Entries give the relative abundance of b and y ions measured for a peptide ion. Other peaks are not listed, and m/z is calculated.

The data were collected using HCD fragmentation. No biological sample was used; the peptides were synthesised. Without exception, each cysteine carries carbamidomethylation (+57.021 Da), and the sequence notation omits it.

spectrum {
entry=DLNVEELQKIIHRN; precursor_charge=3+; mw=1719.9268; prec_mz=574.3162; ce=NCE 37
Ion m/z	INTENSITY	assignment
133.061	5	y1
213.614	2	y3(2+)
229.118	74	b2
289.162	35	y2
326.698	2	y5(2+)
343.161	57	b3
390.746	12	y6(2+)
426.221	76	y3
442.230	4	b4
454.775	7	y7(2+)
511.317	23	y8(2+)
539.305	100	y4
575.838	27	y9(2+)
640.359	55	y10(2+)
652.389	74	y5
689.894	35	y11(2+)
746.915	45	y12(2+)
780.484	59	y6
908.542	40	y7
1021.627	18	y8
1150.669	12	y9
1279.712	11	y10
}

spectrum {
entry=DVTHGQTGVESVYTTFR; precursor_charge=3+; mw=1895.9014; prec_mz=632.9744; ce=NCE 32
Ion m/z	INTENSITY	assignment
175.119	24	y1
215.103	3	b2
322.187	6	y2
344.177	5	y5(2+)
398.683	4	b8(2+)
423.235	15	y3
448.217	4	b9(2+)
453.209	4	b4
510.231	4	b5
512.738	5	b10(2+)
524.283	37	y4
556.254	2	b11(2+)
638.289	12	b6
687.346	100	y5
739.337	6	b7
786.414	17	y6
796.358	40	b8
873.446	31	y7
895.427	33	b9
1002.489	18	y8
1024.469	7	b10
1111.501	6	b11
1210.570	2	b12
}

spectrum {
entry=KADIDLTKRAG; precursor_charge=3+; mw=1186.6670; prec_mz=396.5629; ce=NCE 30
Ion m/z	INTENSITY	assignment
216.140	6	y4(2+)
266.664	23	y5(2+)
303.178	16	y3
315.166	5	b3
323.206	51	y6(2+)
380.719	22	y7(2+)
428.250	14	b4
431.272	72	y4
437.261	39	y8(2+)
494.775	37	y9(2+)
530.293	100	y10(2+)
532.320	100	y5
543.277	30	b5
645.404	33	y6
656.361	4	b6
760.431	50	y7
873.515	5	y8
}

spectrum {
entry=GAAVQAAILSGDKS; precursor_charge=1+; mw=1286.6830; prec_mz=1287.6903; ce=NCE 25
Ion m/z	INTENSITY	assignment
299.171	7	b4
493.225	13	y5
498.267	19	b6
569.304	52	b7
606.309	65	y6
682.388	100	b8
719.393	35	y7
790.430	38	y8
795.472	61	b9
861.468	31	y9
882.504	30	b10
989.526	17	y10
1054.553	27	b12
1088.595	11	y11
1159.632	12	y12
1182.648	25	b13
}

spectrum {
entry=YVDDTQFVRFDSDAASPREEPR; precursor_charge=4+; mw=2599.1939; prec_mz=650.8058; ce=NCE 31
Ion m/z	INTENSITY	assignment
175.119	2	y1
263.139	12	b2
272.172	42	y2
378.166	2	b3
506.762	19	y9(2+)
544.929	1	y14(3+)
577.952	1	y15(3+)
607.792	6	y11(2+)
626.975	3	y16(3+)
669.661	3	y17(3+)
703.343	16	y18(3+)
738.839	1	y13(2+)
741.686	13	y19(3+)
780.028	100	y20(3+)
813.051	19	y21(3+)
}

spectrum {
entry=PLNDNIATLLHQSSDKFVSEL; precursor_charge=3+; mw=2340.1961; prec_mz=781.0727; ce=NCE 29
Ion m/z	INTENSITY	assignment
132.102	29	y1
211.144	100	b2
261.145	12	y2
325.187	33	b3
348.177	33	y3
440.214	33	b4
447.245	8	y4
554.257	12	b5
601.830	33	b11(2+)
638.812	33	y11(2+)
665.859	25	b12(2+)
667.341	42	b6
695.354	17	y12(2+)
709.375	8	b13(2+)
752.891	21	b14(2+)
802.420	21	y14(2+)
810.405	29	b15(2+)
837.938	38	y15(2+)
839.426	21	b8
874.452	12	b16(2+)
894.481	8	y16(2+)
924.467	12	y8
947.987	21	b17(2+)
951.502	21	y17(2+)
952.510	21	b9
997.521	38	b18(2+)
1009.015	21	y18(2+)
1011.499	33	y9
1065.594	12	b10
1066.037	79	y19(2+)
1105.558	12	b20(2+)
1122.579	38	y20(2+)
1139.558	17	y10
1276.617	33	y11
1389.701	8	y12
}

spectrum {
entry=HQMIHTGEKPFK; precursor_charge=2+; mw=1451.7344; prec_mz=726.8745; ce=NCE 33
Ion m/z	INTENSITY	assignment
147.113	33	y1
266.125	98	b2
294.181	21	y2
391.234	100	y3
397.165	33	b3
510.249	30	b4
519.329	21	y4
647.308	26	b5
653.822	14	b11(2+)
658.345	19	y11(2+)
705.393	19	y6
806.441	33	y7
934.420	26	b8
943.500	53	y8
1056.584	19	y9
1062.515	30	b9
1187.624	70	y10
1315.683	12	y11
}